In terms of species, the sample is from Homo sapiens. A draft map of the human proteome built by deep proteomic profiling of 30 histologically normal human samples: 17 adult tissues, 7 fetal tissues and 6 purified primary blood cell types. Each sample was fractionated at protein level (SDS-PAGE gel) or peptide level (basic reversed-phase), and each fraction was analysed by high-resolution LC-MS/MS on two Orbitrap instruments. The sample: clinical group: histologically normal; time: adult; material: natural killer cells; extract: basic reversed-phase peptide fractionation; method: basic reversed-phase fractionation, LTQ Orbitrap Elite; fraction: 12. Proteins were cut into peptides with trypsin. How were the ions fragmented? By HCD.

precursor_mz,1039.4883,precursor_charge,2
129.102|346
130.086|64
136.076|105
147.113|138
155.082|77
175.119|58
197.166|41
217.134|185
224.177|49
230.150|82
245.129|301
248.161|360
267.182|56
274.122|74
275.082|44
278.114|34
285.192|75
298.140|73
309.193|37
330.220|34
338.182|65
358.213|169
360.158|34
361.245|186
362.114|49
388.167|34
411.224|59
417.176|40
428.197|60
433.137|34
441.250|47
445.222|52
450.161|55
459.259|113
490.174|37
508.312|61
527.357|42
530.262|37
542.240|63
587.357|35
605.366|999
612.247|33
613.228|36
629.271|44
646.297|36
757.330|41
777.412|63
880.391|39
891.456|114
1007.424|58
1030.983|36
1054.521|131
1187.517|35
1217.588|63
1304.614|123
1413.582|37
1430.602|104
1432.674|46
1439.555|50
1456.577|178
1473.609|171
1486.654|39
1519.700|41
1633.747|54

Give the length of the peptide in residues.
17 residues long.

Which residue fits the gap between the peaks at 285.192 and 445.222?
They sit 160.030 apart, and that matches cysteine (C) with carbamidomethylation (residue mass 160.031).

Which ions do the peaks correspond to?
147.11 y1 +K; 248.16 y2 +T; 361.25 y3 +I; 508.31 y4 +F; 605.37 y5 +P; 777.41 y7 +GD; 891.46 y8 +N; 1054.52 y9 +Y; 1217.59 y10 +Y; 1304.61 y11 +S; 1432.67 y12 +Q; 1519.70 y13 +S; 1633.75 y14 +N; 285.19 b2 +[+43.0058]-KL; 445.22 b3 +C[+57.0215]; 646.30 b5 +NS; 1187.52 b9; 1473.61 b12 +NGD; 129.10 y1-H2O; 130.09 y1-NH3; 230.15 y2-H2O; 587.36 y5-H2O; 267.18 b2-H2O; 428.20 b3-NH3; 542.24 b4-NH3; 629.27 b5-NH3; 757.33 b6-NH3; 1007.42 b8-NH3; 1456.58 b12-NH3; 217.13 internal PF-CO; 245.13 internal PF; 274.12 internal LC[+57.0215]; 275.08 internal C[+57.0215]N; 278.11 internal YN; 358.21 internal PFI; 360.16 internal DPF; 362.11 internal C[+57.0215]NS; 388.17 internal LC[+57.0215]N; 417.18 internal NSQS; 450.16 internal YNGD; 459.26 internal PFIT; 490.17 internal C[+57.0215]NSQ; 136.08 immonium Y

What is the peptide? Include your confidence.
[+43.0058]-KLC[+57.0215]NSQSYYNGDPFITK (confidence 0.99)

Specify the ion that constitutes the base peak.
m/z 605.366 is assigned as y5, that is, the last 5 residues (PFITK), charge 1+.

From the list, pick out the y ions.
y1, y2, y3, y4, y5, y7, y8, y9, y10, y11, y12, y13 and y14.

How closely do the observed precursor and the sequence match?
+2.2 ppm, based on a calculated m/z of 1039.4860.